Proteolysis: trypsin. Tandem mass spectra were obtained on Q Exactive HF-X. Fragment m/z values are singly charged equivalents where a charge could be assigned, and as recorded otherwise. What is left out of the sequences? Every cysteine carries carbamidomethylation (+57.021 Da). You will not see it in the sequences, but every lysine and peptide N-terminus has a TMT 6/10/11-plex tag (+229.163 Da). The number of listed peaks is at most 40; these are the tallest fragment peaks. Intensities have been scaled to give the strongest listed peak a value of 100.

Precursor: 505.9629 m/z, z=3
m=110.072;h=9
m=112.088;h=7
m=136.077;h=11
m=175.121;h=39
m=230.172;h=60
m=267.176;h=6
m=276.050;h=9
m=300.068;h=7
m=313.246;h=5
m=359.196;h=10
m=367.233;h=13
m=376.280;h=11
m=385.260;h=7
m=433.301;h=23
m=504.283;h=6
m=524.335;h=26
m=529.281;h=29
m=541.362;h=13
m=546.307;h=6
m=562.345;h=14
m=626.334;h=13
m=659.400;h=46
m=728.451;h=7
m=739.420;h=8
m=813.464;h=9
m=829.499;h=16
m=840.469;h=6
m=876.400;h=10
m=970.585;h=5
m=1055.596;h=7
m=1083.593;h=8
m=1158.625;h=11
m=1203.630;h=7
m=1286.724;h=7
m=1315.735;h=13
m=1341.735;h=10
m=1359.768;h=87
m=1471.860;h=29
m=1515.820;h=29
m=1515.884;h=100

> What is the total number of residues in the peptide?
A total of 9 residues.

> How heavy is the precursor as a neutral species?
With 1.00728 as the proton mass, (m/z − 1.00728) × 3 = 1514.867 Da.

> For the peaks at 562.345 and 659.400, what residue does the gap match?
The spacing of 97.055 matches proline (P), whose residue mass is 97.053.

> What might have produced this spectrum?
CRPLTPEGK - 99%

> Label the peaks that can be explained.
{"p": 1515.884, "whole tag": 230.172, "y4": 659.400, "b2-NH3": 529.281, "y2": 433.301, "y3": 562.345, "b3-NH3": 626.334, "y1": 376.280, "b4-NH3": 739.420, "b7": 1083.593, "imm R-NH3": 112.088, "a7": 1055.596, "b2": 546.307, "b5-NH3": 840.469, "y7": 970.585}

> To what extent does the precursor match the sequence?
The calculated m/z is 505.9621, so the error is +1.6 ppm.